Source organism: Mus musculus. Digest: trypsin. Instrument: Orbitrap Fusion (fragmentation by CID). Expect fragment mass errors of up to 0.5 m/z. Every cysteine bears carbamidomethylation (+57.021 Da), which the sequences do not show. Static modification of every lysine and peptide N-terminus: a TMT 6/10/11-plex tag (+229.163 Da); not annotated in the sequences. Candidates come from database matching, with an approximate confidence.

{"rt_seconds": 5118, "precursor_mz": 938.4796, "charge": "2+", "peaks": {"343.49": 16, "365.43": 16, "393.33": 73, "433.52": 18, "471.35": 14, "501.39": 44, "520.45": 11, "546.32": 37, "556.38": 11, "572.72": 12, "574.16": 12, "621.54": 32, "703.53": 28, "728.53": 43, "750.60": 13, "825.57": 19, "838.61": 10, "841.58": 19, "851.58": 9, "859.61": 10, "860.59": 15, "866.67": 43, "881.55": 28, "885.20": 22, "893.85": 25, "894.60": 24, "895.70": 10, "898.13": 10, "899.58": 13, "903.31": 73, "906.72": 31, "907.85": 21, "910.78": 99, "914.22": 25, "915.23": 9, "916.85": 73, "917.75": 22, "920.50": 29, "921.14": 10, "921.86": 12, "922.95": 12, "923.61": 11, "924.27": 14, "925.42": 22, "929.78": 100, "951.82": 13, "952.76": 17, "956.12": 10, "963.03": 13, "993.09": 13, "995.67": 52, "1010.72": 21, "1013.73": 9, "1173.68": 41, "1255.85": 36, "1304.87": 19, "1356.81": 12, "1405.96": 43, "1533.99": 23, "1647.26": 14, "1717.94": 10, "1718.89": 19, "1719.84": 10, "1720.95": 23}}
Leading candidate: LQTMYEMETSGK 0.99
Modified residues: only the fixed ones; Theoretical neutral mass: 1874.9524 Da; Error: -4.1 ppm; Cleavages seen: 10 of 11; From protein: Mitochondrial ornithine transporter 1 (Slc25a15, Q9WVD5); Position in protein: 134-145; Organism: Mus musculus
Labelled peaks:
* 433.52 = y2 +GK
* 520.45 = y3 +S
* 621.54 = y4 +T
* 750.60 = y5 +E
* 881.55 = y6 +M
* 1010.72 = y7 +E
* 1173.68 = y8 +Y
* 1304.87 = y9 +M
* 1405.96 = y10 +T
* 1533.99 = y11 +Q
* 343.49 = b1 +L
* 471.35 = b2 +Q
* 572.72 = b3 +T
* 703.53 = b4 +M
* 866.67 = b5 +Y
* 995.67 = b6 +E
* 1255.85 = b8 +ME
* 1356.81 = b9 +T
* 838.61 = a5
* 929.78 = parent-H2O²⁺